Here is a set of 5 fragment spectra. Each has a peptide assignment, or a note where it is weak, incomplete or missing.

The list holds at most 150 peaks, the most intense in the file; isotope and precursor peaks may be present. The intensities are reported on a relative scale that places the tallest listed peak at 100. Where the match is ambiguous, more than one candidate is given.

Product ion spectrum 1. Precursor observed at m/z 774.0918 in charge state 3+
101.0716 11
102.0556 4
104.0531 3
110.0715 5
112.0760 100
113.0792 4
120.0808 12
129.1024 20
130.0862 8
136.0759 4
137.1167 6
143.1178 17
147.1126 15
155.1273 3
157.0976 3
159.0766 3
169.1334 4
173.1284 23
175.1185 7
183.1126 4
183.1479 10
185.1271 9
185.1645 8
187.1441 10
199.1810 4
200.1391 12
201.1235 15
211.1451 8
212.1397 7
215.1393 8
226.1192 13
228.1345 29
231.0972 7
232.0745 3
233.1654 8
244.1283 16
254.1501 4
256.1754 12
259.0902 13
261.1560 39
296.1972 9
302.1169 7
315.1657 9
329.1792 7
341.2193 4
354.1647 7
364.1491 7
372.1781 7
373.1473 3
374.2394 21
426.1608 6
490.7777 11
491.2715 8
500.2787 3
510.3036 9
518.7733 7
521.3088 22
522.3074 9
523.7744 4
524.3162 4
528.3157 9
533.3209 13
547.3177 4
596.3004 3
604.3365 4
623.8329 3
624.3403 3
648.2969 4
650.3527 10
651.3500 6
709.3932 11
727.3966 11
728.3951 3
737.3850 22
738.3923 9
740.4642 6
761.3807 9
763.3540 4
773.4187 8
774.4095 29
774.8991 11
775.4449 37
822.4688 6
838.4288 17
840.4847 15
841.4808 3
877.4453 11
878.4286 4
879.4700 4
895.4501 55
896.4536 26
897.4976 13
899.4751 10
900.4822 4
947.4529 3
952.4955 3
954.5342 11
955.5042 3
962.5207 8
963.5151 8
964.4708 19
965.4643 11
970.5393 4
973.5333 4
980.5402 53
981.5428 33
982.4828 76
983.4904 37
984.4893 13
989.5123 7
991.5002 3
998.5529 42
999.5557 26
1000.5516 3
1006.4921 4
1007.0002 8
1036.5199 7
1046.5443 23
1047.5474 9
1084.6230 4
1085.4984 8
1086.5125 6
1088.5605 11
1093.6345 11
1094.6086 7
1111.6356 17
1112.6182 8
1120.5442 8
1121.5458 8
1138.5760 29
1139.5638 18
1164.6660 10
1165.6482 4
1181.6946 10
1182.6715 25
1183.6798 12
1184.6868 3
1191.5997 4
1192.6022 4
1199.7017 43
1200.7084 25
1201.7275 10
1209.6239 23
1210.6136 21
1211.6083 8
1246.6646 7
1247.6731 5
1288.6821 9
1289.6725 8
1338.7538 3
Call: EELVK(+42.01)NLGTIAKSGTSEFLNK
Confidence in the match: leaning
Also possible: EELVKNLGTIAK(+42.01)SGTSEFLNK, doubtful
Too few site-determining ions to place the modification firmly.
Fragment matches, taking the likeliest candidate:
mz,ion
102.0556,a1
120.0808,immonium F
129.1024,y1-H2O
130.0862,y1-NH3
143.1178,immonium K(ac)
147.1126,y1
231.0972,a2
244.1283,y2-NH3
259.0902,b2
261.1560,y2
354.1647,b3-H2O
364.1491,internal SEF
372.1781,b3
374.2394,y3
521.3088,y4
522.3074,y4 iso1
650.3527,y5
651.3500,y5 iso1
737.3850,y6
738.3923,y6 iso1
838.4288,y7
877.4453,y8-H2O
878.4286,y8-NH3
895.4501,y8
896.4536,y8 iso1
964.4708,y9-H2O
982.4828,y9
983.4904,y9 iso1
984.4893,y9 iso2
1338.7538,b12

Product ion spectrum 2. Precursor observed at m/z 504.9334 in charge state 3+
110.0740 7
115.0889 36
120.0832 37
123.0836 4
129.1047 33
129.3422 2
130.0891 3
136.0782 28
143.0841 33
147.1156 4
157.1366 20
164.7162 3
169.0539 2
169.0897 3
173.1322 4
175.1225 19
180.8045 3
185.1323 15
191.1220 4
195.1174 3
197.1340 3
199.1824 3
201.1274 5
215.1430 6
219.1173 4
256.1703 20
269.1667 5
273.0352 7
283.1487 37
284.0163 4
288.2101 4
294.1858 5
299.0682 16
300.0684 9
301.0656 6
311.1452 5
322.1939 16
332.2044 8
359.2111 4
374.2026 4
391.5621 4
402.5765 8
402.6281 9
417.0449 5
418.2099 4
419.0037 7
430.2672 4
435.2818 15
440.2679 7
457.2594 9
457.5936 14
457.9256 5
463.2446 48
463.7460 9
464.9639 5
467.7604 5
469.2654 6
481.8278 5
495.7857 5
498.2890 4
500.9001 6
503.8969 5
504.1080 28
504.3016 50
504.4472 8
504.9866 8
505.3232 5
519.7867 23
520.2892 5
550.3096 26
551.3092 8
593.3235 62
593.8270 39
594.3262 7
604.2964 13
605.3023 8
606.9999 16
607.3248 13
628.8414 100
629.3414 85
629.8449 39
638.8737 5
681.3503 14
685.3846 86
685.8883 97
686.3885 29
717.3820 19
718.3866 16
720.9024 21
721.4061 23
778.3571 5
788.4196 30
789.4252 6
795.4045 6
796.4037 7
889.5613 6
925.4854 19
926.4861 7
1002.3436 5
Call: AAIAFLHALWQDR via the M+1 peak
Confidence in the match: leaning
Fragment matches:
mz,ion
110.0740,immonium H
115.0889,a2
120.0832,immonium F
143.0841,b2
157.1366,internal AI-CO
175.1225,y1
185.1323,internal AI
191.1220,internal AF-CO
219.1173,internal AF
256.1703,b3
322.1939,internal LHA
332.2044,internal IAF
418.2099,y3
435.2818,internal LHAL
457.2594,y11 3+
457.5936,y11 3+ iso1
457.9256,y11 3+ iso2
463.2446,y7 2+
463.7460,y7 2+ iso1
469.2654,internal AFLH
519.7867,y8 2+
520.2892,y8 2+ iso1
593.3235,y9 2+
593.8270,y9 2+ iso1
594.3262,y9 2+ iso2
604.2964,y4
605.3023,y4 iso1
628.8414,y10 2+
629.3414,y10 2+ iso1
629.8449,y10 2+ iso2
685.3846,y11 2+
685.8883,y11 2+ iso1
686.3885,y11 2+ iso2
717.3820,y5
718.3866,y5 iso1
720.9024,y12 2+
721.4061,y12 2+ iso1
788.4196,y6
789.4252,y6 iso1
925.4854,y7
926.4861,y7 iso1

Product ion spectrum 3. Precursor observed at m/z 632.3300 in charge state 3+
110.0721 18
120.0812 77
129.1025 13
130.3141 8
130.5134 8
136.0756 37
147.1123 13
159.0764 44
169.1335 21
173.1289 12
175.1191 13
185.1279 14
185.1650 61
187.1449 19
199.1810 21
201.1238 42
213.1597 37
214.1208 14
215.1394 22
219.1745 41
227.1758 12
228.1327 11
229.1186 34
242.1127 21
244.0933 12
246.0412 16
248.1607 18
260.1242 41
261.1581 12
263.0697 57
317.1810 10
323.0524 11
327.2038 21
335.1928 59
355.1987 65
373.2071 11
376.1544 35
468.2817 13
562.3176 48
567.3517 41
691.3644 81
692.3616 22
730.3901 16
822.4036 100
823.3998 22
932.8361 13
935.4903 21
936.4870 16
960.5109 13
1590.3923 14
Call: TGTIIVIDM(+15.99)LMENISTK
Confidence in the match: fairly confident
Order not fixed by the main ion series: T1-G2, I5-M9, N13-I14
Fragment matches:
mz,ion
129.1025,y1-H2O
147.1123,y1
159.0764,b2
173.1289,internal IS-CO
185.1650,internal IV-CO
187.1449,internal TI-CO
199.1810,internal II-CO
201.1238,internal IS
213.1597,internal IV
215.1394,internal TI
227.1758,internal II
228.1327,internal NI
229.1186,internal ID
242.1127,b3-H2O
244.0933,internal EN
248.1607,y2
260.1242,b3
263.0697,internal DM(+15.99)
317.1810,y3-H2O
335.1928,y3
355.1987,b4-H2O
373.2071,b4
376.1544,internal IDM(+15.99)
468.2817,b5-H2O
562.3176,y5
567.3517,b6-H2O
691.3644,y6
692.3616,y6 iso1
822.4036,y7
823.3998,y7 iso1
935.4903,y8
936.4870,y8 iso1
960.5109,b9

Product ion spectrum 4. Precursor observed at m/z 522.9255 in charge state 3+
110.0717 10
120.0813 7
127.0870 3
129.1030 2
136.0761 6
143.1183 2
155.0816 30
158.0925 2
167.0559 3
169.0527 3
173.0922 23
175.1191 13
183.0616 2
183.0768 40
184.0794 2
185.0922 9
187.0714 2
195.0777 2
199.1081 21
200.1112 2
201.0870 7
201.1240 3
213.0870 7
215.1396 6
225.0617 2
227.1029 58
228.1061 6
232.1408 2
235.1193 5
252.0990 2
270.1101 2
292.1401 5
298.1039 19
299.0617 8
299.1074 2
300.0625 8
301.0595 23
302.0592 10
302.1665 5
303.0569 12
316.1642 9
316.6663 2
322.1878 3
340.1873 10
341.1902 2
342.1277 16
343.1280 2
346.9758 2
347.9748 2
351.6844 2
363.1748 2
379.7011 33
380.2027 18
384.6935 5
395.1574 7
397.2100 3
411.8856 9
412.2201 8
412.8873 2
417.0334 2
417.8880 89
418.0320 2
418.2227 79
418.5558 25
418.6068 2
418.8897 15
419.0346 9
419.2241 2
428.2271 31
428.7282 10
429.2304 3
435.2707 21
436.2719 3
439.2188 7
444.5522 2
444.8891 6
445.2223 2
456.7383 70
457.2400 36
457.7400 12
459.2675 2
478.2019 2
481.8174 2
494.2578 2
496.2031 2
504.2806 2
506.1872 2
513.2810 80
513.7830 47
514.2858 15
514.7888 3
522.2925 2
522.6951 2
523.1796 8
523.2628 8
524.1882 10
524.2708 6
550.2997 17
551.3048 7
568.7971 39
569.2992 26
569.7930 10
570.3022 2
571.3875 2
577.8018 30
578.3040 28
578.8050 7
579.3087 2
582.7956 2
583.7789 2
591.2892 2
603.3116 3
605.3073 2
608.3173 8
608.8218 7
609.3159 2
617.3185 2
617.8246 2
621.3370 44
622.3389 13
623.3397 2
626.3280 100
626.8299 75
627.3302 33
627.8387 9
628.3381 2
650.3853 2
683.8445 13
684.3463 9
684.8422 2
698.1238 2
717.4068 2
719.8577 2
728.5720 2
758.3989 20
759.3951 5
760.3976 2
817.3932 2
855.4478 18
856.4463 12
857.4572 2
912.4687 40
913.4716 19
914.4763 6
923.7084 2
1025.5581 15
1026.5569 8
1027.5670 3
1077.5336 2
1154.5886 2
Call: EADPQ(+0.98)LGPHADLFR
Confidence in the match: confident
Order not fixed by the main ion series: E1-A2
Fragment matches:
mz,ion
110.0717,immonium H
120.0813,immonium F
127.0870,internal GP-CO
155.0816,internal GP
158.0925,y1-NH3
173.0922,a2
175.1191,y1
183.0768,b2-H2O
184.0794,b2-H2O iso1
185.0922,internal DP-CO
187.0714,internal AD
199.1081,internal PQ(+0.98)-CO
200.1112,internal PQ(+0.98)-CO iso1
201.0870,b2
213.0870,internal DP
227.1029,internal PQ(+0.98)
228.1061,internal PQ(+0.98) iso1
235.1193,internal PH
292.1401,internal GPH
298.1039,b3-H2O
299.1074,b3-H2O iso1
302.1665,y5-H2O 2+
322.1878,y2
340.1873,internal PQ(+0.98)L
341.1902,internal PQ(+0.98)L iso1
342.1277,internal DPQ(+0.98)
343.1280,internal DPQ(+0.98) iso1
363.1748,internal GPHA
379.7011,y6 2+
380.2027,y6 2+ iso1
395.1574,b4-H2O
397.2100,internal PQ(+0.98)LG
417.8880,y11 3+
418.2227,y11 3+ iso1
418.5558,y11 3+ iso2
418.8897,y11 3+ iso3
428.2271,y7 2+
428.7282,y7 2+ iso1
429.2304,y7 2+ iso2
435.2707,y3
436.2719,y3 iso1
456.7383,y8 2+
457.2400,y8 2+ iso1
457.7400,y8 2+ iso2
494.2578,internal PQ(+0.98)LGP
513.2810,y9 2+
513.7830,y9 2+ iso1
514.2858,y9 2+ iso2
514.7888,y9 2+ iso3
550.2997,y4
551.3048,y4 iso1
568.7971,y10-H2O 2+
569.2992,y10-H2O 2+ iso1
577.8018,y10 2+
578.3040,y10 2+ iso1
578.8050,y10 2+ iso2
579.3087,y10 2+ iso3
617.3185,y11-H2O 2+
617.8246,y11-H2O 2+ iso1
621.3370,y5
622.3389,y5 iso1
623.3397,y5 iso2
626.3280,y11 2+
626.8299,y11 2+ iso1
627.3302,y11 2+ iso2
683.8445,y12 2+
684.3463,y12 2+ iso1
684.8422,y12 2+ iso2
758.3989,y6
855.4478,y7
856.4463,y7 iso1
857.4572,y7 iso2
912.4687,y8
913.4716,y8 iso1
914.4763,y8 iso2
1025.5581,y9
1026.5569,y9 iso1
1027.5670,y9 iso2
1154.5886,y10

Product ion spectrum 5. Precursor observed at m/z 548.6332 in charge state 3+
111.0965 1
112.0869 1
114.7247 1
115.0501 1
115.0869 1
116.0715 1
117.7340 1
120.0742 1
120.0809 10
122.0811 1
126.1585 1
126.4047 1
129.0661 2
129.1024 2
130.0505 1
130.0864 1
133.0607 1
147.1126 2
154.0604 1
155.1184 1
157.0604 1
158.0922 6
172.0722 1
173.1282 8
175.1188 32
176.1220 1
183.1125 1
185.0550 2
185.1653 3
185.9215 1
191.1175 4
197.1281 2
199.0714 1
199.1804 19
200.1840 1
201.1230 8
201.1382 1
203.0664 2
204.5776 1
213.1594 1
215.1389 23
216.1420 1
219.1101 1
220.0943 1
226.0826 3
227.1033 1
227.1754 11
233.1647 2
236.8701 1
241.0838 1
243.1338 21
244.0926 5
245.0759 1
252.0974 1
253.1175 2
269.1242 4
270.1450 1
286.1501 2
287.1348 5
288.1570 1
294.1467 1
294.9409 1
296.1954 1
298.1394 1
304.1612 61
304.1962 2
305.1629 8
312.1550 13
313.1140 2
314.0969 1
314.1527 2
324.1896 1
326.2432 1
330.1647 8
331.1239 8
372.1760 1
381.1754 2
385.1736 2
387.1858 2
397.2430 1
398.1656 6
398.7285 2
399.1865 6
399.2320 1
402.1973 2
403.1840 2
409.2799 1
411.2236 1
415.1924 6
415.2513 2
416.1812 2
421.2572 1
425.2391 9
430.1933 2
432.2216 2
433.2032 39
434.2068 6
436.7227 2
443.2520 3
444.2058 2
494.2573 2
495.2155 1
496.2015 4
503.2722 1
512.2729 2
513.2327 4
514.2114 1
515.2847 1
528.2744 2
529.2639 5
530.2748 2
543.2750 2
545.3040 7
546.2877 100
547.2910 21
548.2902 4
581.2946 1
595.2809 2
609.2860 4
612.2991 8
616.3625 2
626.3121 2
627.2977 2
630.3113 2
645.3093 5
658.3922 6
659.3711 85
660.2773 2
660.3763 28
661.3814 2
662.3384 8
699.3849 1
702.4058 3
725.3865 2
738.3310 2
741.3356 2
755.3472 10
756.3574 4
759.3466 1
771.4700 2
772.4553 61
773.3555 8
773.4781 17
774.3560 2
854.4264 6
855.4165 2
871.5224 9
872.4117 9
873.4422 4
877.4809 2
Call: IESLSDQVLLLEER
Confidence in the match: confident
Order not fixed by the main ion series: I1-E2, S5-D6
Fragment matches:
mz,ion
112.0869,immonium R-NH3
158.0922,y1-NH3
173.1282,internal SL-CO
175.1188,y1
176.1220,y1 iso1
183.1125,internal SL-H2O
185.0550,internal SD-H2O
185.1653,internal VL-CO
199.1804,internal LL-CO
200.1840,internal LL-CO iso1
201.1230,internal SL
203.0664,internal SD
213.1594,internal VL
215.1389,a2
216.1420,a2 iso1
227.1754,internal LL
243.1338,b2
244.0926,internal DQ
270.1450,internal SLS-H2O
286.1501,y2-H2O
287.1348,y2-NH3
288.1570,internal SLS
304.1612,y2
305.1629,y2 iso1
312.1550,b3-H2O
313.1140,internal SDQ-H2O
326.2432,internal VLL
330.1647,b3
331.1239,internal SDQ
372.1760,internal LEE
403.1840,internal SLSD
415.1924,y3-H2O
415.2513,a4
416.1812,y3-NH3
425.2391,b4-H2O
430.1933,internal SDQV
433.2032,y3
434.2068,y3 iso1
443.2520,b4
444.2058,internal LSDQ
512.2729,b5-H2O
528.2744,y4-H2O
529.2639,y4-NH3
546.2877,y4
547.2910,y4 iso1
548.2902,y4 iso2
627.2977,b6-H2O
645.3093,b6
659.3711,y5
660.3763,y5 iso1
661.3814,y5 iso2
772.4553,y6
854.4264,b8-H2O
855.4165,b8-NH3
871.5224,y7

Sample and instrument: The biological material was derived from Homo sapiens. Digestion of the proteins employed trypsin. Precursors were fragmented using HCD.